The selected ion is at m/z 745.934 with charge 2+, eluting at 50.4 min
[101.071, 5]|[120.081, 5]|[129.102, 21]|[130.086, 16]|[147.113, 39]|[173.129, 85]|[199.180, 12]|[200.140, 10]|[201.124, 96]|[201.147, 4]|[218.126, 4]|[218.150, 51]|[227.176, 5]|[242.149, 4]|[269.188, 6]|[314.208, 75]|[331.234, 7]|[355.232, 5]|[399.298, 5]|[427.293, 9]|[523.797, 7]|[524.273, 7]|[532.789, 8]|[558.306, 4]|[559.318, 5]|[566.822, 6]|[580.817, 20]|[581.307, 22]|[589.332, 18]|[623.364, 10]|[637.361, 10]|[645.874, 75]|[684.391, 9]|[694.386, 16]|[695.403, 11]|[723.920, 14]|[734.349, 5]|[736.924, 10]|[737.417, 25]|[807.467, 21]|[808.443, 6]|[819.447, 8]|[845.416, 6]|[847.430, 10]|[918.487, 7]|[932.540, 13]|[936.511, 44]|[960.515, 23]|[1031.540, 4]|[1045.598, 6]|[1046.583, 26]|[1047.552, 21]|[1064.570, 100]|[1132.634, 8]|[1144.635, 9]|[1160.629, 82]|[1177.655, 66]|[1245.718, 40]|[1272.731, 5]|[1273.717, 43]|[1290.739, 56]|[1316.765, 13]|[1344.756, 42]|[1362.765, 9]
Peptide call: no reliable match
Measured neutral mass: 1489.853 Da

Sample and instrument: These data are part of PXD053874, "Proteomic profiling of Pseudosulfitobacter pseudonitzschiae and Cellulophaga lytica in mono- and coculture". The study's record names Cellulophaga lytica and Pseudosulfitobacter pseudonitzschiae. Conditions of this sample: material: cells from agar colonies; medium: RMAR agar (1.2% agar). Protease used: trypsin. The instrument in this experiment was Orbitrap Exploris 480; ions were fragmented by HCD.